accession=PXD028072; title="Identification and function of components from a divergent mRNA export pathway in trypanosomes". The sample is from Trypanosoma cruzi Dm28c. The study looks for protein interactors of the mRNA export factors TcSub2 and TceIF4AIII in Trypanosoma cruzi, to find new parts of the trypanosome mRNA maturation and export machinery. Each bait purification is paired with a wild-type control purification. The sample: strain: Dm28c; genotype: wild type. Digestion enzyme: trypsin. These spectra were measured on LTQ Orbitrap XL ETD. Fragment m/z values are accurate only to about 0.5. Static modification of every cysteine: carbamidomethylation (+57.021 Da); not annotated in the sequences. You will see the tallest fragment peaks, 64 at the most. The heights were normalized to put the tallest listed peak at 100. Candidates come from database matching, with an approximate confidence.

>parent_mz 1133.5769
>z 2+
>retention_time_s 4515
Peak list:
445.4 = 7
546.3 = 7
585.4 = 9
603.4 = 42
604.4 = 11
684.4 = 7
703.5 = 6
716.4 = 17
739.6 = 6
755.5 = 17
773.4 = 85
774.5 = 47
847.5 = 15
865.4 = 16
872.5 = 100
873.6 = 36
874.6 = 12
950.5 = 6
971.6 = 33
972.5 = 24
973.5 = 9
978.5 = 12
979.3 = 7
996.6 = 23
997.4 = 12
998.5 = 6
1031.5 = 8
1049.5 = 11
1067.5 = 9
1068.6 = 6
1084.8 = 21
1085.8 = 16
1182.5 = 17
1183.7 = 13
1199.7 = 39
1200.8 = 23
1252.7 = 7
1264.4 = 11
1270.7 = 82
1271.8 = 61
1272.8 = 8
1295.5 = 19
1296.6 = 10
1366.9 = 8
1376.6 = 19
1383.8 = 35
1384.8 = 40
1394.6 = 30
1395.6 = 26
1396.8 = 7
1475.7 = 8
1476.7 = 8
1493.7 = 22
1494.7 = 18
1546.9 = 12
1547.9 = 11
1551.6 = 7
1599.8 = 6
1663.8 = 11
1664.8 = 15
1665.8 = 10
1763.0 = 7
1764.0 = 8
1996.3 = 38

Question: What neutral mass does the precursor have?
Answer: 2265.139 Da [(m/z − 1.00728) × 2].

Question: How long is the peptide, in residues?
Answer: 22 residues long.

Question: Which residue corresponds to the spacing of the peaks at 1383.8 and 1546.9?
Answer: The separation is 163.1, consistent with tyrosine (Y) at residue mass 163.1.

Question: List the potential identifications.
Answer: SGETEDTYIADLVVGLGTGQIK
Chance of being right: 99%

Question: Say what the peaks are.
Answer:
445.4,y4
546.3,y5
603.4,y6
716.4,y7
773.4,y8
872.5,y9
971.6,y10
1084.8,y11
1199.7,y12
1270.7,y13
1383.8,y14
1546.9,y15
1763.0,y17
1067.5,b10
1182.5,b11
1295.5,b12
1394.6,b13
1493.7,b14
1663.8,b16
585.4,y6-H2O
1252.7,y13-H2O
1366.9,y14-NH3
865.4,b8-H2O
978.5,b9-H2O
1049.5,b10-H2O
1376.6,b13-H2O
1475.7,b14-H2O
604.4,y6 isotope
774.5,y8 isotope
873.6,y9 isotope
972.5,y10 isotope
979.3,b9-H2O isotope
1068.6,b10 isotope
1085.8,y11 isotope
1183.7,b11 isotope
1200.8,y12 isotope
1271.8,y13 isotope
1296.6,b12 isotope
1395.6,b13 isotope
1494.7,b14 isotope
1547.9,y15 isotope
1764.0,y17 isotope

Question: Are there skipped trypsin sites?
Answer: None.

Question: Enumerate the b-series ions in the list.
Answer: b10, b11, b12, b13, b14 and b16.

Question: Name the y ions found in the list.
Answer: y4, y5, y6, y7, y8, y9, y10, y11, y12, y13, y14, y15 and y17.